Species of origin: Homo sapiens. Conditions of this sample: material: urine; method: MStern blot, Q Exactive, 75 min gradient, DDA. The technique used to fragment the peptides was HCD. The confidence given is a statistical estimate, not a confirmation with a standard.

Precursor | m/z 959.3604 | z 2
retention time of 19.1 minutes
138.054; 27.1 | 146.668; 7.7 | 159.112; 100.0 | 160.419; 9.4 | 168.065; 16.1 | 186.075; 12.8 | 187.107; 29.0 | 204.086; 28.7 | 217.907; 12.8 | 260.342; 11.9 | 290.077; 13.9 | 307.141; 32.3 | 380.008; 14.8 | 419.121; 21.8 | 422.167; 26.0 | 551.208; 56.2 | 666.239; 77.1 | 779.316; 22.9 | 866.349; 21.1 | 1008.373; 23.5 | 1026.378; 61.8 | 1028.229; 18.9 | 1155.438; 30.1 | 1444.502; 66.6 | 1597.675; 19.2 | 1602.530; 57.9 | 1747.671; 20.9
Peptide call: SVEGTC(cam)EEC(cam)SIDEDC(cam)K
Confidence: near certain, 99%
Lower-ranked matches: none found
Modifications: carbamidomethylation on C6, carbamidomethylation on C9 and carbamidomethylation on C15
Backbone bonds with an ion: 9 of 15
From protein: Uromodulin (UMOD, P07911)
Residues: 292-307
Organism: Homo sapiens
Ions assigned:
138.054; 27.1 (n/a) | 146.668; 7.7 (n/a) | 159.112; 100.0 (a2) | 160.419; 9.4 (n/a) | 168.065; 16.1 (n/a) | 186.075; 12.8 (n/a) | 187.107; 29.0 (b2) | 204.086; 28.7 (n/a) | 217.907; 12.8 (n/a) | 260.342; 11.9 (n/a) | 290.077; 13.9 (internal C(cam)E) | 307.141; 32.3 (y2) | 380.008; 14.8 (n/a) | 419.121; 21.8 (internal C(cam)EE) | 422.167; 26.0 (y3) | 551.208; 56.2 (y4) | 666.239; 77.1 (y5) | 779.316; 22.9 (y6) | 866.349; 21.1 (y7) | 1008.373; 23.5 (y8-H2O) | 1026.378; 61.8 (y8) | 1028.229; 18.9 (n/a) | 1155.438; 30.1 (n/a) | 1444.502; 66.6 (y11) | 1597.675; 19.2 (n/a) | 1602.530; 57.9 (n/a) | 1747.671; 20.9 (n/a)